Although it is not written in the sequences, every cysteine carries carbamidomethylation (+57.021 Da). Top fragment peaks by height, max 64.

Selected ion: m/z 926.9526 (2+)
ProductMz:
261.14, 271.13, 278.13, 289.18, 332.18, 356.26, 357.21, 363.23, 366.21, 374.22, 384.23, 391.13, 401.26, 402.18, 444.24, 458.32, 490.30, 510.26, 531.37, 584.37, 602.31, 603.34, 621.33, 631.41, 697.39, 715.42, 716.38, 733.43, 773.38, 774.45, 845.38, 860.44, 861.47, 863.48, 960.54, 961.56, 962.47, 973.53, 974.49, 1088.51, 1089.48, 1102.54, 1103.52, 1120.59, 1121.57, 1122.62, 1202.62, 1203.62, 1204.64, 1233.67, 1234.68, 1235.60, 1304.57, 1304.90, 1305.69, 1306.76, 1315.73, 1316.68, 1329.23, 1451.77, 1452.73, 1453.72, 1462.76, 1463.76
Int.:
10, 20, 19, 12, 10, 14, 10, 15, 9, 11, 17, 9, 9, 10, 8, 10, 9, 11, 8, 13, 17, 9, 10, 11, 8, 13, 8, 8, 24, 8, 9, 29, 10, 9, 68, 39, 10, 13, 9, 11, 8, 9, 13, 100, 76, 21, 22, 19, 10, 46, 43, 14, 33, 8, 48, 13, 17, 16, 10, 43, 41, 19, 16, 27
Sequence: GSGSIFAICPTMNQLEK - 99%
Modifications: only the fixed ones | Molecular formula: C79H129N21O26S2 | Monoisotopic mass: 1851.8859 Da | Precursor error: +2.6 ppm | Matched intensity: 54% | Cleavages seen: 8 of 16 | Measured neutral mass: 1851.891 Da
Identified fragments:
261.14  a4
271.13  b4-H2O
289.18  b4
374.22  a5
384.23  b5-H2O
402.18  b5
531.37  b6-H2O
602.31  b7-H2O
631.41  y5
715.42  b8-H2O
733.43  b8
863.48  y7
960.54  y8
961.56  y8 iso1
1102.54  y9-H2O
1103.52  y9-NH3
1120.59  y9
1121.57  y9 iso1
1233.67  y10
1234.68  y10 iso1
1304.57  y11
1451.77  y12
1452.73  y12 iso1

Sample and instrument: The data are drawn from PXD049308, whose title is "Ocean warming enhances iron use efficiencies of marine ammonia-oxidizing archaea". Sample species: Nitrosopumilus maritimus SCM1. Mid-exponential cells; proteins extracted by modified bead-beating method, trypsin digested; LC-MS/MS on Dionex nanoLC coupled to Thermo Orbitrap Fusion. Conditions of this sample: strain: SCM1; material: whole cells; medium: trace metal clean medium with 1 mM ammonia. The proteins were cleaved with trypsin. The spectra were recorded on Orbitrap Fusion. Fragment masses are of low resolution, good to about 0.5 m/z.